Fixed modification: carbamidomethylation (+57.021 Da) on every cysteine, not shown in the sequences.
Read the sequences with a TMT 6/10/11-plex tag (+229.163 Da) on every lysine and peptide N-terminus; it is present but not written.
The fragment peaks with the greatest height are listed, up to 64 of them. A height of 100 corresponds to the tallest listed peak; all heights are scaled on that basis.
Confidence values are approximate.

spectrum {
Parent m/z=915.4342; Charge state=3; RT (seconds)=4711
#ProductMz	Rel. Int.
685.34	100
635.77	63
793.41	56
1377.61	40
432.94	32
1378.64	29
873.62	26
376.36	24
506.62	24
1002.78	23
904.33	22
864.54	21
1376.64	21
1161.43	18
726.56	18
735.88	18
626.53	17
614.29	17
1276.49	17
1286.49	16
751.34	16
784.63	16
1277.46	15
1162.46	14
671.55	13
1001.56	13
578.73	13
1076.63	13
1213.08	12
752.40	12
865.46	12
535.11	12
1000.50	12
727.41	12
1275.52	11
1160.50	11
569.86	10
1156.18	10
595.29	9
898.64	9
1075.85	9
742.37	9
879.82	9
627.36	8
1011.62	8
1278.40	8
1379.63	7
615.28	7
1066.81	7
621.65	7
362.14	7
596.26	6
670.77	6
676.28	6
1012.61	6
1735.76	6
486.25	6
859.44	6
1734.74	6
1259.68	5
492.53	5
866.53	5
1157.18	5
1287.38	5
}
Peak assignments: b10++ at 685.34, b9++ at 635.77, b5++ at 432.94, b4++ at 376.36, b6++ at 506.62, b5 at 864.54, y11 at 1376.64, b11-H2O++ at 726.56, b11++ at 735.88, b3 at 614.29, b20-H2O++ at 1276.49, b4 at 751.34, b5 M+1 at 865.46, b7++ at 535.11, y8 at 1000.50, y10 at 1275.52, y9 at 1160.50, y4 at 595.29, b17++ at 1075.85, y5 at 742.37, b6 at 1011.62, b3 M+1 at 615.28, b6 M+1 at 1012.61, b2 at 486.25
Rank 1: QQQHLFGSNVTDCSGNFCLFR (prob. 0.99)
Chemical formula: C115[13C]4H179N34[15N]O36S2
Monoisotopic mass: 2743.2798 Da
Precursor error: +0.4 ppm
Bond coverage: 13 of 20
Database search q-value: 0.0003
Protein match: Serotransferrin (TF, P02787)
Taxon: Homo sapiens

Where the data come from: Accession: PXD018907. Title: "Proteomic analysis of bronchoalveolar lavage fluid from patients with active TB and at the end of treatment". Organism of origin: Homo sapiens. Recorded for this sample: material: bronchoalveolar lavage fluid supernatant; mixed groups: active TB pretreatment and end of treatment in one TMT set; extract: albumin and IgG depleted, C18 StageTip fractionated peptides; fraction: fraction 7. The sample was digested using trypsin. Fragment spectra were generated by CID and measured on Orbitrap Fusion Lumos. Fragment tolerance: 0.5 m/z.